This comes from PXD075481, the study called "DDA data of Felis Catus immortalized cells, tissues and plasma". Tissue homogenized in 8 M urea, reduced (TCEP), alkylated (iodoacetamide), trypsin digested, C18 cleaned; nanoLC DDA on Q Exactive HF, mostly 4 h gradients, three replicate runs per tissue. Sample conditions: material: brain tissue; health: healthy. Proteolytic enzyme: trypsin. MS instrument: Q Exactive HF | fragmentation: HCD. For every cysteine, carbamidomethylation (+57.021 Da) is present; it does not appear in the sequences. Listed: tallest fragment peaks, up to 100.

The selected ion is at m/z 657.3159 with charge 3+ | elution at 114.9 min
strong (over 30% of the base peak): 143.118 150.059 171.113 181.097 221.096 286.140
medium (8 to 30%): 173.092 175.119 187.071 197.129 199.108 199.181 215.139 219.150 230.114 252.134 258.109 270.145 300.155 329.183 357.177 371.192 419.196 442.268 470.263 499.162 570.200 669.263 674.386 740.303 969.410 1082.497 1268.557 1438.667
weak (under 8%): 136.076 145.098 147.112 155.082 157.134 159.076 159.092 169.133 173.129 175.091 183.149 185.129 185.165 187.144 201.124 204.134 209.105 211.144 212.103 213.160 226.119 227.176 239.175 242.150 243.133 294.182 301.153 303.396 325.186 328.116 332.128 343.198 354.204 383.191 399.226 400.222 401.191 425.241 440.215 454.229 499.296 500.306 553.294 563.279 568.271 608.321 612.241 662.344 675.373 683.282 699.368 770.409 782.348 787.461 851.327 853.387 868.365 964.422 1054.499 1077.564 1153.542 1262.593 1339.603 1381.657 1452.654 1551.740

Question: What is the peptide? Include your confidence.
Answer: VADALTQAVAHMDDLPTAM, 99%

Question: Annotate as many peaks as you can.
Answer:
ion	m/z
y1	150.059
y2	221.096
y4	419.196
b2	171.113
b3	286.140
b4	357.177
b5	470.263
b7	699.368
b8	770.409
b11	1077.564
b14	1438.667
b15	1551.740
b6-H2O	553.294
a2	143.118
a4	329.183
a5	442.268
internal-AVA	242.150
internal-PTA-H2O	252.134
internal-ADA	258.109
internal-PTA	270.145
internal-DAL	300.155
internal-TQA	301.153
internal-LTQ-H2O	325.186
internal-LTQ	343.198
internal-ADAL	371.192
internal-TQAV	400.222
internal-HMDD	499.162

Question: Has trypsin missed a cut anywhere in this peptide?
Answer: Missed sites: 0.